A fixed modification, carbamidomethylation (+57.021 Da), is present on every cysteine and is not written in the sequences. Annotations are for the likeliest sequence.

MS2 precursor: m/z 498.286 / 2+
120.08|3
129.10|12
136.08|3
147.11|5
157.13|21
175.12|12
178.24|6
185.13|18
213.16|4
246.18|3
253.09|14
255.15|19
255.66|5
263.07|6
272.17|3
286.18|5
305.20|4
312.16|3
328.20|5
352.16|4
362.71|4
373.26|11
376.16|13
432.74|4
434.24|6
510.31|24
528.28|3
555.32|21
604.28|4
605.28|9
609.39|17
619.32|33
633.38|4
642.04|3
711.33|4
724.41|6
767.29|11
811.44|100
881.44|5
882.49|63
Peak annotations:
y(1) 175.12
y(3) 373.26
y(4) 510.31
y(4)(2+) 255.66
y(5) 609.39
y(5)(2+) 305.20
y(6) 724.41
y(6)(2+) 362.71
y(7) 811.44
y(8) 882.49
b(2) 185.13
y(8)-H2O(2+) 432.74
a(2) 157.13
DVH internal 352.16
Best match: LASDVHVVR, 0.99
PTMs: none; Calculated mass: 994.5560 Da; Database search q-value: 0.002; Precursor neutral mass: 994.557 Da; Cleavage: one end was not made by the enzyme

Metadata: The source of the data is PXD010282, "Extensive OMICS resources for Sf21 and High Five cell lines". The study's record names Spodoptera frugiperda and Trichoplusia ni. Sample details: strain: High Five; material: cells; extract: tryptic peptides, high pH reversed-phase prefractionated; method: MaxQuant Andromeda peak list, HCD FTMS. Digestion: trypsin. Fragment m/z values are singly charged equivalents where a charge could be assigned, and as recorded otherwise.